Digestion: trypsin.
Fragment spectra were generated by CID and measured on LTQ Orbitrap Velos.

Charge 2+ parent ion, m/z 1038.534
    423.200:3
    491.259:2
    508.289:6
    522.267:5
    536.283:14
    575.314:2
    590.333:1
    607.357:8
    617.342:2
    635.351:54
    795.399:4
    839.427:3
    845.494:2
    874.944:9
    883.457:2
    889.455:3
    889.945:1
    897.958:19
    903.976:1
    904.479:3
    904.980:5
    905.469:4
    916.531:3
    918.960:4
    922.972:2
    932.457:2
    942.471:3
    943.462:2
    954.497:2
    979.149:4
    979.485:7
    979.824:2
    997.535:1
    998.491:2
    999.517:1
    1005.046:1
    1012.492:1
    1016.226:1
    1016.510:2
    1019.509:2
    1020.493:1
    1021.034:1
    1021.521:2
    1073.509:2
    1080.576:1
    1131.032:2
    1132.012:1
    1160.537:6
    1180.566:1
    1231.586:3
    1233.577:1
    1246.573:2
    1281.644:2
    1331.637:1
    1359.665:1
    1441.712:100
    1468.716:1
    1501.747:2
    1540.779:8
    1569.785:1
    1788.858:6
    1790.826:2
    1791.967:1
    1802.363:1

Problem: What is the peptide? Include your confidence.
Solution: VIDAHVPLASMFGYATDLR
Certainty: 99%

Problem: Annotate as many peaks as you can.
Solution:
y5	575.314
y7	795.399
y8	942.471
y9	1073.509
y10	1160.537
y11	1231.586
y13	1441.712
y14	1540.779
y15^2	839.427
y16^2	874.944
y17^2	932.457
b5	536.283
b6	635.351
b8	845.494
b9	916.531
b14	1501.747
b17	1788.858
b6-18	617.342
a5	508.289
a6	607.357
int(DAHV)	423.200

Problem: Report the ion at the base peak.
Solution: The peak at m/z 1441.712 belongs to y13, i.e. the last 13 residues (PLASMFGYATDLR), charge 1+.

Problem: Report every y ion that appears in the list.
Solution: y5, y7, y8, y9, y10, y11, y13, y14, y15, y16 and y17.

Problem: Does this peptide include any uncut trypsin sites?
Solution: None.